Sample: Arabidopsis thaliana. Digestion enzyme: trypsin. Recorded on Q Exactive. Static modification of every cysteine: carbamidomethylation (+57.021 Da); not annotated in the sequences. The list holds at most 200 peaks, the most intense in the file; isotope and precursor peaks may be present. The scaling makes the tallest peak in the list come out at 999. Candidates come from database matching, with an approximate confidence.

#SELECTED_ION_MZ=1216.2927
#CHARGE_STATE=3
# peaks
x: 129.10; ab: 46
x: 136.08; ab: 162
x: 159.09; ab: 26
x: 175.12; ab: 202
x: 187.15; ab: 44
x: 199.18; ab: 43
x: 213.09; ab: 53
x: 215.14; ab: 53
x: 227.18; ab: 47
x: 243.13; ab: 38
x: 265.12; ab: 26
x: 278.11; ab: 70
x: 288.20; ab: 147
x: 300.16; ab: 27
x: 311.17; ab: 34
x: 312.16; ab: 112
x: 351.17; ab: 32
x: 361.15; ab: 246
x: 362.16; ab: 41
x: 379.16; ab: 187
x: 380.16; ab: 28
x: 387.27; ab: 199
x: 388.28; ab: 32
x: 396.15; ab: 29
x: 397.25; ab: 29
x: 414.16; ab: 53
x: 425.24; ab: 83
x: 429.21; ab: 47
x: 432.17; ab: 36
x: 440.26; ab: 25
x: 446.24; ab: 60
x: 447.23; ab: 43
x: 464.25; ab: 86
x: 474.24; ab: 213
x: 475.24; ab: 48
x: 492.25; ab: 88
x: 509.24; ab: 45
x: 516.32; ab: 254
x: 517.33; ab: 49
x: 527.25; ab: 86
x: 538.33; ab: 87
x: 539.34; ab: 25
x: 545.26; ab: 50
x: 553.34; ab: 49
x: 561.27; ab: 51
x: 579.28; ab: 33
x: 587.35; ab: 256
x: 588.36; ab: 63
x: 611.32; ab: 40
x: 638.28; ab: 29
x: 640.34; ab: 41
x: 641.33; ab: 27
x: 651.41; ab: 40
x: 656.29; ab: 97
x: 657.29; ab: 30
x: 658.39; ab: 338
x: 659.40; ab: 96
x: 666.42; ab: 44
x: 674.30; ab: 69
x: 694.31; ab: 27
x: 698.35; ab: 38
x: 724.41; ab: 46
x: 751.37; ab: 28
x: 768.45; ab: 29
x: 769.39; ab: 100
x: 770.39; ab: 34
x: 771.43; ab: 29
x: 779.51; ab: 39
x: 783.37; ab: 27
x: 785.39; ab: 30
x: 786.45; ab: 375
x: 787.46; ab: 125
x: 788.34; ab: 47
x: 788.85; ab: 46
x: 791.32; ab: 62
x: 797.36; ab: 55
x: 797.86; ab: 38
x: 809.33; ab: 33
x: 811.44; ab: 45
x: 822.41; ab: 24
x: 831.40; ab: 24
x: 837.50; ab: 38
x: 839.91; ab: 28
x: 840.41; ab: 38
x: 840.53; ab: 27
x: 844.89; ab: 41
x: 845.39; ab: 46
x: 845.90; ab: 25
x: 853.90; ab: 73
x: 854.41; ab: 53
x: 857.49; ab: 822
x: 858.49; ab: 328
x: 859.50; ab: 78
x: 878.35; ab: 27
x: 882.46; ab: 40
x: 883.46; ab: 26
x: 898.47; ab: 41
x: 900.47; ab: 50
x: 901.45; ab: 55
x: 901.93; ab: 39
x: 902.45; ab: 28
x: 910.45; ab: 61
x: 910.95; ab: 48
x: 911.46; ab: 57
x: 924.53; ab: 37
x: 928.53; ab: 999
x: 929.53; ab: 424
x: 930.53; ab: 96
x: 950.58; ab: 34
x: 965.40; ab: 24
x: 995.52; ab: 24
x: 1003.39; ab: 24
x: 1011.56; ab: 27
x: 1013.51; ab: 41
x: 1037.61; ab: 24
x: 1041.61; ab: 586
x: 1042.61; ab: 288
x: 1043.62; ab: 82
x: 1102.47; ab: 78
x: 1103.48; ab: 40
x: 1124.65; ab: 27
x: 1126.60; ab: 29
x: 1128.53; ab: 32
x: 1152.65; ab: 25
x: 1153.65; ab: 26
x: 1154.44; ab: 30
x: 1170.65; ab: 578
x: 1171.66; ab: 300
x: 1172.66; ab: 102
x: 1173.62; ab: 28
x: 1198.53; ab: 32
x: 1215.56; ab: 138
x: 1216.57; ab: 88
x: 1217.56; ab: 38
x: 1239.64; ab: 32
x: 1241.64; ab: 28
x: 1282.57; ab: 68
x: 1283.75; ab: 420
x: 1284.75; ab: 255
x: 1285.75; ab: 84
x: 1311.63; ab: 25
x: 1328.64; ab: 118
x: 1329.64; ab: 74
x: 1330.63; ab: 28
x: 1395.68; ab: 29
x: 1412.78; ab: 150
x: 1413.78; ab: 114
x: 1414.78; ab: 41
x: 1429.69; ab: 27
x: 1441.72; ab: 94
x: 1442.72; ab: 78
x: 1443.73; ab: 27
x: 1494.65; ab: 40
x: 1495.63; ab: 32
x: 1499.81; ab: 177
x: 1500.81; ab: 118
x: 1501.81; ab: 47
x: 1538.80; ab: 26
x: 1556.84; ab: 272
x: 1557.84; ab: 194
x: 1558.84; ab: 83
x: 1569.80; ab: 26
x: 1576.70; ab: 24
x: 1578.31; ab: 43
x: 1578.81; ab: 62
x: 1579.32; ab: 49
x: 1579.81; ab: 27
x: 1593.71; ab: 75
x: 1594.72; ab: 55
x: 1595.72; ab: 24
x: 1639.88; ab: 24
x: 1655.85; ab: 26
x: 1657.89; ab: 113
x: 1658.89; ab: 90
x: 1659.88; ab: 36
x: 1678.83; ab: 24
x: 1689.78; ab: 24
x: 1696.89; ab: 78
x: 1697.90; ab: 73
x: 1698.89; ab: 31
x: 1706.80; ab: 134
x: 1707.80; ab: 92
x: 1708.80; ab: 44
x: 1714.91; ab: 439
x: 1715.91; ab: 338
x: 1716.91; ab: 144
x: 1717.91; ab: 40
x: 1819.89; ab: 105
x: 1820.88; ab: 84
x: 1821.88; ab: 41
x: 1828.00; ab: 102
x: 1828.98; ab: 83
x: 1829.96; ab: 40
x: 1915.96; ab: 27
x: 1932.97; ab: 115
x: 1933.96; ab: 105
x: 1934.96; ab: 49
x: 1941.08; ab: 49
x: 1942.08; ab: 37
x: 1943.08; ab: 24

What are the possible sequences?
GGYTISDDSSGNKPDVILIGTGSELEIAAQAAEVLR
Est. probability: 99%
Next best: nothing close

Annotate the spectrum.
Imm-Y 136.08
y(1) 175.12
int(TI-CO) 187.15
int(IL-CO) 199.18
int(PD) 213.09
int(TI) 215.14
int(IL) 227.18
int(EL) 243.13
int(YT) 265.12
b(3) 278.11
y(2) 288.20
int(AEV) 300.16
int(PDV) 312.16
a(4) 351.17
b(4)-H2O 361.15
b(4)-H2O M+1 362.16
b(4) 379.16
y(3) 387.27
y(3) M+1 388.28
int(PDVI) 425.24
int(KPDV) 440.26
a(5) 464.25
b(5)-H2O 474.24
b(5)-H2O M+1 475.24
b(5) 492.25
y(4) 516.32
int(PDVIL) 538.33
int(PDVIL) M+1 539.34
b(6)-H2O 561.27
b(6) 579.28
y(5) 587.35
y(5) M+1 588.36
int(PDVILI) 651.41
y(6) 658.39
y(6) M+1 659.40
b(7) 694.31
y(7) 786.45
y(7) M+1 787.46
b(8)-H2O 791.32
b(16)²⁺ 797.36
b(16)²⁺ M+1 797.86
b(17)-H2O²⁺ 844.89
b(17)-H2O²⁺ M+1 845.39
b(17)-H2O²⁺ M+2 845.90
b(17)²⁺ 853.90
b(17)²⁺ M+1 854.41
y(8) 857.49
y(8) M+1 858.49
y(8) M+2 859.50
b(9)-H2O 878.35
b(18)-NH3²⁺ 901.93
b(18)²⁺ 910.45
b(18)²⁺ M+1 910.95
y(9) 928.53
y(9) M+1 929.53
y(9) M+2 930.53
b(10)-H2O 965.40
y(10) 1041.61
y(10) M+1 1042.61
y(10) M+2 1043.62
y(11)-H2O 1152.65
y(11)-H2O M+1 1153.65
y(11) 1170.65
y(11) M+1 1171.66
y(11) M+2 1172.66
b(13) 1282.57
y(12) 1283.75
y(12) M+1 1284.75
y(12) M+2 1285.75
y(13) 1412.78
y(13) M+1 1413.78
y(13) M+2 1414.78
b(15) 1494.65
y(14) 1499.81
y(14) M+1 1500.81
y(14) M+2 1501.81
y(15) 1556.84
y(15) M+1 1557.84
y(15) M+2 1558.84
y(31)-NH3²⁺ 1569.80
y(31)²⁺ 1578.31
y(31)²⁺ M+1 1578.81
y(31)²⁺ M+2 1579.32
y(31)²⁺ M+3 1579.81
b(16) 1593.71
b(16) M+1 1594.72
b(16) M+2 1595.72
y(16)-H2O 1639.88
y(16) 1657.89
y(16) M+1 1658.89
b(17)-NH3 1689.78
y(17)-H2O 1696.89
y(17)-H2O M+1 1697.90
y(17)-H2O M+2 1698.89
b(17) 1706.80
b(17) M+1 1707.80
b(17) M+2 1708.80
y(17) 1714.91
y(17) M+1 1715.91
y(17) M+2 1716.91
y(17) M+3 1717.91
b(18) 1819.89
y(18) 1828.00
b(19)-NH3 1915.96
b(19) 1932.97
b(19) M+1 1933.96
b(19) M+2 1934.96
y(19) 1941.08
y(19) M+1 1942.08
y(19) M+2 1943.08